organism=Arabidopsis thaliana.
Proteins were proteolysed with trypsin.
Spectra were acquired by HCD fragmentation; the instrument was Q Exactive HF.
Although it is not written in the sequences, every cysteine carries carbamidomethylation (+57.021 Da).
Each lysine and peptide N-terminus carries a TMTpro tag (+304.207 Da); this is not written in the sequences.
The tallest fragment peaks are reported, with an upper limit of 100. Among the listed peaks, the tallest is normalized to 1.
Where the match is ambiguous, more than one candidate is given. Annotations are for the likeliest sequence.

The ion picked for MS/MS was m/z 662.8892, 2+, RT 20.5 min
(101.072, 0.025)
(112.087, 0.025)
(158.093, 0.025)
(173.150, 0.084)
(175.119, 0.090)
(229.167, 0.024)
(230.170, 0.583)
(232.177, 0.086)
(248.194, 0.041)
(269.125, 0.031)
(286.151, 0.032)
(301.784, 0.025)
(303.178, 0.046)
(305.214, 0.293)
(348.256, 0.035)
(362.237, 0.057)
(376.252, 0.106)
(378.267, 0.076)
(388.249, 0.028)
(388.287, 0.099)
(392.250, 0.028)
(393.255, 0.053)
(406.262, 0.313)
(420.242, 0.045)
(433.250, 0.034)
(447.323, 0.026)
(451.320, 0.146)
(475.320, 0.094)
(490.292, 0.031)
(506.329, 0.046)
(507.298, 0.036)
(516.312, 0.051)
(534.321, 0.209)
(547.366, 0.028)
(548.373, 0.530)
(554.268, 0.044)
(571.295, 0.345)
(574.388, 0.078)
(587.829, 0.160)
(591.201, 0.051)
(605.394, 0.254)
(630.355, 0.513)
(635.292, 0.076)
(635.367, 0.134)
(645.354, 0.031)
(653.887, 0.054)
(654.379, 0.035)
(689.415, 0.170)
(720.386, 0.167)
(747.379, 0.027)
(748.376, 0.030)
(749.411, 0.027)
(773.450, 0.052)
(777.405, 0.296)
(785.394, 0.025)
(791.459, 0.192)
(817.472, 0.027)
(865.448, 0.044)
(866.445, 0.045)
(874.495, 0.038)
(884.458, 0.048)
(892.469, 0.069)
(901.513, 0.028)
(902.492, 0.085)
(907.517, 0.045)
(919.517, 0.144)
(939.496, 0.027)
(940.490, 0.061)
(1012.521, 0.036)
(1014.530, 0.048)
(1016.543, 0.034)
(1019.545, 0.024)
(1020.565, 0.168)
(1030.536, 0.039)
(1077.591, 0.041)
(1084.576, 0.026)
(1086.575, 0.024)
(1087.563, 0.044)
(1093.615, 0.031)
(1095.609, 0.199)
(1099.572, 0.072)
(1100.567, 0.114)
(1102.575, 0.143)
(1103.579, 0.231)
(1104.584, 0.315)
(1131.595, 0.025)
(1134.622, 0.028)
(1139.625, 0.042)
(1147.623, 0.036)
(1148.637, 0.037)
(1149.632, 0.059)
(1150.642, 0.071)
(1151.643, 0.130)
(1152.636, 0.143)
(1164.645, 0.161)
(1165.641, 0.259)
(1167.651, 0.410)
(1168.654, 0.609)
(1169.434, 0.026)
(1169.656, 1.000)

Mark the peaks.
y(1) at 451.32 | y(2) at 548.37 | y(3) at 605.39 | y(5) at 791.46 | y(6) at 919.52 | b(1) at 406.26 | b(2) at 534.32 | b(4) at 720.39 | b(5) at 777.41 | y(5)-H2O at 773.45 | y(6)-H2O at 901.51 | y(6)-NH3 at 902.49 | b(2)-H2O at 516.31 | b(3)-H2O at 645.35 | a(1) at 378.27 | a(2) at 506.33 | a(3) at 635.37 | a(5) at 749.41 | p-H2O^2 at 653.89 | p-NH3^2 at 654.38 | Q immonium at 101.07 | intact tag at 305.21

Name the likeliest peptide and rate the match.
TQEGGPK 0.98

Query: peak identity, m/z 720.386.
m/z 720.386 corresponds to b(4), i.e. the first 4 residues (TQEG), charge 1+.

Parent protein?
Gibberellin-regulated protein 4 (GASA4, P46690), residues 98 to 104; number of other genes with the same peptide: 1.